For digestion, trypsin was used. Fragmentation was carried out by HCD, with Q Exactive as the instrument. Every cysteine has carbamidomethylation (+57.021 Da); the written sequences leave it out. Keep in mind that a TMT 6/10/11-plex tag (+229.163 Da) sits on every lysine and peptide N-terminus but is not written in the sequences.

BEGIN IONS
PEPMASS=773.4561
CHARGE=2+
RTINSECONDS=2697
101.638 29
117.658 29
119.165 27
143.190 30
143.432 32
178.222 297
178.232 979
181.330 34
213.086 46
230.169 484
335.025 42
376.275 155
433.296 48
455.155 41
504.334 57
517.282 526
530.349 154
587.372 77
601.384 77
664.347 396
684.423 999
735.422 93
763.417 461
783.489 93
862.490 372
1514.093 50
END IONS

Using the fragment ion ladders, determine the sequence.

The precursor at m/z 773.4561 with charge 2+ has a neutral mass of 1544.898 Da.

Here is the y series, read from the C-terminus and starting from water plus a proton (19.018):
y1 376.275: +357.257 = K(+229.16)
y2 433.296: +57.021 = G
y3 530.349: +97.053 = P
y4 587.372: +57.023 = G
y5 684.423: +97.051 = P
y6 783.489: +99.066 = V
Difference between MH+ and the last y ion: 762.42 = a gap of unknown composition

b ladder, starting at 1.007 for a proton, read from the N-terminus:
b ion 517.282: +516.275 = maybe T + W, after taking off the terminal +229.16; order not shown
b ion 664.347: +147.065 = F
b ion 763.417: +99.070 = V
b ion 862.490: +99.073 = V

The steps fix [gap 516.275]FVVPGPGK, where a mass stands for residues that they leave open.

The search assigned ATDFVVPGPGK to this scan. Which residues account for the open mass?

Gap 516.275 -> [+229.1629]-ATD (516.275)
Calculated mass 1544.897 Da; observed 1544.898 Da.

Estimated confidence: high, 99%
Peak annotations: 230.169 = intact tag | 376.275 = y1 | 433.296 = y2 | 517.282 = b3 | 530.349 = y3 | 587.372 = y4 | 664.347 = b4 | 684.423 = y5 | 735.422 = a5 | 763.417 = b5 | 783.489 = y6 | 862.490 = b6